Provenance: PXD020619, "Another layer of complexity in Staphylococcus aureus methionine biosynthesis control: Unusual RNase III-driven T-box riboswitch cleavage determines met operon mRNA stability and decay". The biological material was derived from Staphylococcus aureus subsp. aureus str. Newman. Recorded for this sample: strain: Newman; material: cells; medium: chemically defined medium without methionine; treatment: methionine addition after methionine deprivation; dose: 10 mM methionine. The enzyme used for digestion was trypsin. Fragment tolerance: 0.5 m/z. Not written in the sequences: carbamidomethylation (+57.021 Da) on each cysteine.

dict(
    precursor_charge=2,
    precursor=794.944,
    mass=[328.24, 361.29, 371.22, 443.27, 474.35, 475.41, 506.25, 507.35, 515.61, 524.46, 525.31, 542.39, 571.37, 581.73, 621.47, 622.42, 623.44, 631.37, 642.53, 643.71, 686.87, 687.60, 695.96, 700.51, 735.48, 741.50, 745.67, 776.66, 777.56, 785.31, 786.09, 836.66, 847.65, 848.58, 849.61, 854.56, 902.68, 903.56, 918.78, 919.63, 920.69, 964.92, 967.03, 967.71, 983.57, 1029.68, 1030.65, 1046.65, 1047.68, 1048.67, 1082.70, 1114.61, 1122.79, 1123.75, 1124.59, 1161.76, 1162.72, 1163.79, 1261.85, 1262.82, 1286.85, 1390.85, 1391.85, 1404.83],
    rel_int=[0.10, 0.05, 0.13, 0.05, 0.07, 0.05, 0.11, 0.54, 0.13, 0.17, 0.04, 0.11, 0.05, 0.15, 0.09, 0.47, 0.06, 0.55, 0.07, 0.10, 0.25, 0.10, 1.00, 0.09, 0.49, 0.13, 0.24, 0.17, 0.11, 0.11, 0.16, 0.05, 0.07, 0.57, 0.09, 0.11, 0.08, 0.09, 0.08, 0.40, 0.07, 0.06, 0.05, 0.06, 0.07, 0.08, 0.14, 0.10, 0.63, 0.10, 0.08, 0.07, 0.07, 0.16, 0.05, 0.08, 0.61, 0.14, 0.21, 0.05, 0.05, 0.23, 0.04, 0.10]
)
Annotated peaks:
371.22	y2
507.35	y3
622.42	y4
735.48	y5
848.58	y6
919.63	y7
1047.68	y8
1162.72	y9
1261.85	y10
631.37	y10^2+
1390.85	y11
695.96	y11^2+
745.67	y12^2+
328.24	b3
542.39	b5
741.50	b7
854.56	b8
967.71	b9
1082.70	b10
1404.83	b12
902.68	y7-NH3
1029.68	y8-H2O
1030.65	y8-NH3
515.61	y8-H2O^2+
836.66	b8-H2O
524.46	y8^2+ or b5-H2O
786.09	precursor-H2O^2+
623.44	y4 isotope
849.61	y6 isotope
920.69	y7 isotope
1048.67	y8 isotope
1163.79	y9 isotope
1262.82	y10 isotope
1391.85	y11 isotope
Interpretation: VVEVDQALLDK[Label:13C(6)15N(2)]WR[Label:13C(6)15N(4)]
Confidence: 0.99
Formula: C59[13C]12H115N13[15N]6O21 | Calculated monoisotopic mass: 1587.8740 Da | Share of listed intensity explained: 75% | Backbone bonds with an ion: 12 of 12 | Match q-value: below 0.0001 | Protein: Isoleucine--tRNA ligase (ileS, A6QG93) | Location: 787-799 | Species: Staphylococcus aureus | Neutral mass: 1587.873 Da | Order taken from the database: none